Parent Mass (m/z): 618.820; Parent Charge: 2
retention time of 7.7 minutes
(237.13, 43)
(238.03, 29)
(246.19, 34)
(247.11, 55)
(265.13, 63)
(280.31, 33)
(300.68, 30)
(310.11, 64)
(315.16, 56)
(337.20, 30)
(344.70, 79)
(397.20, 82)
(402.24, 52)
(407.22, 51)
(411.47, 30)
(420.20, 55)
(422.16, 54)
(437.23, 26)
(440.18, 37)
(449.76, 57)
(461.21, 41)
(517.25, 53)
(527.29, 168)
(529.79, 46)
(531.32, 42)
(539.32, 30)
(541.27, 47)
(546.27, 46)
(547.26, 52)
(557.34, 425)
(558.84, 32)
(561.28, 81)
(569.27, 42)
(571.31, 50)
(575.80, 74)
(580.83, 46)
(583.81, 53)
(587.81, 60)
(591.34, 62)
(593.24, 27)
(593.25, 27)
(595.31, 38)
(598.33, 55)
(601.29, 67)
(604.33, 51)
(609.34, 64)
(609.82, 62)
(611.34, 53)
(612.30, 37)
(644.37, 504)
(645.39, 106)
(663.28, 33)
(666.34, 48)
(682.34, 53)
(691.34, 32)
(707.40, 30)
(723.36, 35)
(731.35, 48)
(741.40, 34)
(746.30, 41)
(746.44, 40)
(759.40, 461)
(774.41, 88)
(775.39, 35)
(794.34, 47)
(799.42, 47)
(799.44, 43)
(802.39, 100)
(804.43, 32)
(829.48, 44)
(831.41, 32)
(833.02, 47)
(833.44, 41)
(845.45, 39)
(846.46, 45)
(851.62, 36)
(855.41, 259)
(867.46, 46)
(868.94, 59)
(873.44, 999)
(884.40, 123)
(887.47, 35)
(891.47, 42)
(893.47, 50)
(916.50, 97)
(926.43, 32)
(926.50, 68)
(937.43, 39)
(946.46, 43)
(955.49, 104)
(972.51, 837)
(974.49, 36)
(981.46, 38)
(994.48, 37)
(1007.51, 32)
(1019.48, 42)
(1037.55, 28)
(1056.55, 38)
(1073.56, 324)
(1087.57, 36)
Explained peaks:
* 557.34 = y5
* 644.37 = y6 +S
* 759.40 = y7 +D
* 873.44 = y8 +N
* 437.23 = y8^2
* 972.51 = y9 +V
* 1073.56 = y10 +T
* 593.25 = b5
* 741.40 = y7-H2O
* 955.49 = y9-NH3
* 247.11 = b2-H2O
* 237.13 = a2
* 609.82 = precursor-H2O^2
Potential peptides: {"YTVNDSPLATR": "firm, 99%"}
Modifications: none | Molecular formula: C53H85N15O19 | Theoretical neutral mass: 1235.6146 Da | Explained intensity: 46% | Backbone bonds with an ion: 6 of 10 | Source protein: transketolase (TK, A0A1C6Y7F2) | Protein positions: 348-358 | Species: Plasmodium berghei | Neutral mass: 1235.625 Da | Order not fixed by the main ion series: P7-R11

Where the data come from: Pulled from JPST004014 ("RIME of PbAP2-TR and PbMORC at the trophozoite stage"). Species: Plasmodium berghei. The sample: material: parasites from infected mouse whole blood; time: 12 h post infection (trophozoite stage); extract: anti-GFP chromatin immunoprecipitation (RIME). The sample was digested using trypsin.